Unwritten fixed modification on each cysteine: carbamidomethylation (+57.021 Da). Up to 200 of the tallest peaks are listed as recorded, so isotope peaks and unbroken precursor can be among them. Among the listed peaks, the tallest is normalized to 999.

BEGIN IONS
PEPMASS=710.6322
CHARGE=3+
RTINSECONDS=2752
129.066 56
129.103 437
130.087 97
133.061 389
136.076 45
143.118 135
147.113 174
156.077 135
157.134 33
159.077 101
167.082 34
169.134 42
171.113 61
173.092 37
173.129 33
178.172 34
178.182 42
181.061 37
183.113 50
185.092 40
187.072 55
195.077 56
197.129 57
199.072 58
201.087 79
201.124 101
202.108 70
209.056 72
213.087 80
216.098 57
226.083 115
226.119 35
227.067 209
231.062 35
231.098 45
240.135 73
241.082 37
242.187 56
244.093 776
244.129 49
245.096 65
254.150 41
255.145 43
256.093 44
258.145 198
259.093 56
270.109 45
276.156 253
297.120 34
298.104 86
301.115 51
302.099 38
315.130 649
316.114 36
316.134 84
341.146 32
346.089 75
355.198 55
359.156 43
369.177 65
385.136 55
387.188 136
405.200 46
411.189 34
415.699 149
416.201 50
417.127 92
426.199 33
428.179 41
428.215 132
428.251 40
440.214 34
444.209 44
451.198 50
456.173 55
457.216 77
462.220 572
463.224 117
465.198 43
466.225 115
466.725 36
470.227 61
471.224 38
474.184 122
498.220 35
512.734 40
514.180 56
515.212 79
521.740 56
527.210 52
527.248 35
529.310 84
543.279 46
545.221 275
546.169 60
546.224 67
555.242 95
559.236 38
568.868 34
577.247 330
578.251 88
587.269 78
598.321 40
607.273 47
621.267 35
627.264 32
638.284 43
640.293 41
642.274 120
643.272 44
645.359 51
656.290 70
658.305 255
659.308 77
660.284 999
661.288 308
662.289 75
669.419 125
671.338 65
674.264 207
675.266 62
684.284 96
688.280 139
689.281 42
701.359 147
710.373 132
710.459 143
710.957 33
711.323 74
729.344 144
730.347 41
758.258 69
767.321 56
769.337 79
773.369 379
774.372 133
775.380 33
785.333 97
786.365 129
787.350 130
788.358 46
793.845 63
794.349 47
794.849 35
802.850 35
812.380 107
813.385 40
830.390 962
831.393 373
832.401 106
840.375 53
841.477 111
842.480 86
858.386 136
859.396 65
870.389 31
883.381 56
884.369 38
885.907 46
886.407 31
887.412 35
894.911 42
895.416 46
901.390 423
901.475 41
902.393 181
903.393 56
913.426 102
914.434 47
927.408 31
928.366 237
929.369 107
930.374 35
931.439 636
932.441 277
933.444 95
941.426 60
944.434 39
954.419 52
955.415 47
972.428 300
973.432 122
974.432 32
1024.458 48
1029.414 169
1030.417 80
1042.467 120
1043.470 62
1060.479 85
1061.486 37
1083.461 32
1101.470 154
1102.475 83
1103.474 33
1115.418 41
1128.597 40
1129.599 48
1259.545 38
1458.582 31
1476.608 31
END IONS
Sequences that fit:
* DQALKDDDAETGLT[Phospho]DGEEK (high)
Modifications: phosphorylation on T14
Error: +2.9 ppm
Explained intensity: 65%
Order not fixed by the main ion series: D1-Q2, K5-D6
Annotation: 129.103: y1-H2O, 130.087: y1-NH3, 143.118: int(GL-CO), 147.113: y1, 159.077: int(TG), 171.113: int(GL), 173.092: int(AE-CO), 187.072: int(DA), 201.087: int(AE), 213.087: int(ET-H2O), 216.098: a2, 226.083: b2-H2O, 227.067: b2-NH3, 231.062: int(DD), 231.098: int(ET), 241.082: int(EE-H2O), 242.187: int(LK), 244.093: b2, 244.129: int(KD), 245.096: b2 isotope, 258.145: y2-H2O, 259.093: int(EE), 276.156: y2, 297.120: b3-H2O, 298.104: b3-NH3, 302.099: int(DDA), 315.130: b3, 316.114: int(DAE), 316.134: b3 isotope, 346.089: int(DDD), 359.156: int(KDD), 387.188: y3-H2O, 405.200: y3, 411.189: b4-NH3, 415.699: y8-H3PO4^2+, 416.201: y8-H3PO4^2+ isotope, 417.127: int(DDDA), 428.215: b4, 428.251: int(ALKD), 444.209: y4-H2O, 451.198: b8^2+, 456.173: y8-NH3^2+, 462.220: y4, 463.224: y4 isotope, 466.225: y9-H3PO4^2+, 466.725: y9-H3PO4^2+ isotope, 474.184: int(KDDD), 515.212: y9^2+, 559.236: y5-H2O, 577.247: y5, 578.251: y5 isotope, 621.267: b12-H2O^2+, 660.284: y6-H3PO4, 661.288: y6-H3PO4 isotope, 662.289: y6-H3PO4 2nd isotope, 671.338: b6, 758.258: y6, 769.337: b7-NH3, 773.369: y7-H3PO4, 774.372: y7-H3PO4 isotope, 775.380: y7-H3PO4 2nd isotope, 786.365: b7, 802.850: y15-H3PO4^2+, 830.390: y8-H3PO4, 831.393: y8-H3PO4 isotope, 832.401: y8-H3PO4 2nd isotope, 883.381: b8-H2O, 884.369: b8-NH3, 894.911: y17-H3PO4^2+, 895.416: y17-H3PO4^2+ isotope, 901.390: b8, 902.393: b8 isotope, 903.393: b8 2nd isotope, 928.366: y8, 929.369: y8 isotope, 930.374: y8 2nd isotope, 931.439: y9-H3PO4, 932.441: y9-H3PO4 isotope, 933.444: y9-H3PO4 2nd isotope, 944.434: a9, 954.419: b9-H2O, 955.415: b9-H2O isotope, 972.428: b9, 973.432: b9 isotope, 974.432: b9 2nd isotope, 1029.414: y9, 1030.417: y9 isotope, 1060.479: y10-H3PO4, 1061.486: y10-H3PO4 isotope, 1083.461: b10-H2O, 1101.470: b10, 1102.475: b10 isotope, 1103.474: b10 2nd isotope, 1259.545: b12, 1476.608: y14-H3PO4

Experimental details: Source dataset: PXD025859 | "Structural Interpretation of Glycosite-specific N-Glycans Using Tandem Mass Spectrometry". Experimental condition: organism: Mus musculus; material: brain; treatment: hexosaminidase. The proteins underwent trypsin digestion. How were the spectra acquired? On Orbitrap Fusion Lumos, using HCD.